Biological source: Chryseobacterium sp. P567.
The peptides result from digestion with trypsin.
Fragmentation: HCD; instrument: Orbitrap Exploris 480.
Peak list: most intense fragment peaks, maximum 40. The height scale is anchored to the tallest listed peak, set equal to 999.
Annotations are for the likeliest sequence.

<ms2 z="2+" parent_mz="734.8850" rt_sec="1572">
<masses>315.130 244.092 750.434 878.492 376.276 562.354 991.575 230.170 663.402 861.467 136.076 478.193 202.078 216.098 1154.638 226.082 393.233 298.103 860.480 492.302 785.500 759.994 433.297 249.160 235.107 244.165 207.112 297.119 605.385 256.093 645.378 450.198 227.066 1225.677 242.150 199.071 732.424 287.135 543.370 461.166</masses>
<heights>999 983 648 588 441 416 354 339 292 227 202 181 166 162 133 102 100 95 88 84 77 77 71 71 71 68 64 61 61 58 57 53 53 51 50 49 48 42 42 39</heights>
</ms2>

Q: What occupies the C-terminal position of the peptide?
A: K = lysine.

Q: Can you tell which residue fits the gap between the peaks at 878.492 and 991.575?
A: The gap equals 113.083 and corresponds to leucine or isoleucine (L/I), which has a residue mass of 113.084.

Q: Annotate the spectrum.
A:
376.276: y1 +K(+229.16)
562.354: y2 +W
663.402: y3 +T
750.434: y4 +S
878.492: y5 +Q
991.575: y6 +I
1154.638: y7 +Y
1225.677: y8 +A
244.092: b2 +NE
315.130: b3 +A
478.193: b4 +Y
732.424: y4-18
860.480: y5-18
861.467: y5-17
226.082: b2-18
227.066: b2-17
297.119: b3-18
298.103: b3-17
461.166: b4-17
216.098: a2
287.135: a3
450.198: a4
207.112: internal AY-28
235.107: internal AY
242.150: internal IQ
136.076: imm Y
230.170: intact tag

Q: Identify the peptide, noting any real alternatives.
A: {"NEAYIQSTWK(+229.16)": 0.99}

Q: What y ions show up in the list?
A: y1, y2, y3, y4, y5, y6, y7 and y8.